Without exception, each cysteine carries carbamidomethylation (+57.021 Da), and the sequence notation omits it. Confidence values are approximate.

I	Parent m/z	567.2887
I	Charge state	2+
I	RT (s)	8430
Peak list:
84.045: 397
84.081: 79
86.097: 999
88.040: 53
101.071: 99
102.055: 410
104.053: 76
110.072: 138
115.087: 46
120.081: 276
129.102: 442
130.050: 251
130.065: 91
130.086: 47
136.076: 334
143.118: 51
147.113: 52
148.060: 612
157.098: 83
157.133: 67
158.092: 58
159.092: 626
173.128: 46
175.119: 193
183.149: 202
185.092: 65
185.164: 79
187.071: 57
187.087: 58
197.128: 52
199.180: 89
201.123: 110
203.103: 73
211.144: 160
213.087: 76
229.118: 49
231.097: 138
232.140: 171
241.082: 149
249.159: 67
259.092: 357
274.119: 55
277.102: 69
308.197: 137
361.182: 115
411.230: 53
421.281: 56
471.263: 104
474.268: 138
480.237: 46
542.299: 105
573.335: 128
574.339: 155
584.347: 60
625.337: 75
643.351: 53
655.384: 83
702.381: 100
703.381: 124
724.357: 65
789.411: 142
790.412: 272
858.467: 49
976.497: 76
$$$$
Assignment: LPPLYATTEE (confident)
Modified residues: none | Molecular formula: C52H80N10O18 | Calculated mass: 1132.5652 Da | Explained intensity: 45% | Cleavages seen: 7 of 9 | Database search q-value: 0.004 | Observed mass: 1132.563 Da | Residues whose order the peaks leave open: L1-P2
Ions assigned: 84.05 (Imm-E-H2O); 86.10 (Imm-L/I); 102.06 (Imm-E); 130.05 (y1-H2O); 136.08 (Imm-Y); 148.06 (y1); 183.15 (a2); 211.14 (b2); 259.09 (y2-H2O); 277.10 (y2); 308.20 (b3); 421.28 (b4); 471.26 (internal PPLY); 542.30 (internal PPLYA); 584.35 (b5); 655.38 (b6)

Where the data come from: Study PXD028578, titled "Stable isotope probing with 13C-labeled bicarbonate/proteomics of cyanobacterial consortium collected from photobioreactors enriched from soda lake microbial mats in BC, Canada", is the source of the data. Source species: Phormidium sp. OSCR. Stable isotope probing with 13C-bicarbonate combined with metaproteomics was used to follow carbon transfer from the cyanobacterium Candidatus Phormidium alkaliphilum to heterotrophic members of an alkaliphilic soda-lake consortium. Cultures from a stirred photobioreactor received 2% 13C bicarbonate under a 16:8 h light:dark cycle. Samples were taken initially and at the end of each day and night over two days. Sample details: material: cell pellet; treatment: 13C-bicarbonate (2% 13C); setting: stirred photobioreactor, 16:8 h light:dark. The protein sample was treated with trypsin for digestion. MS2 spectra: HCD, acquired on Q Exactive.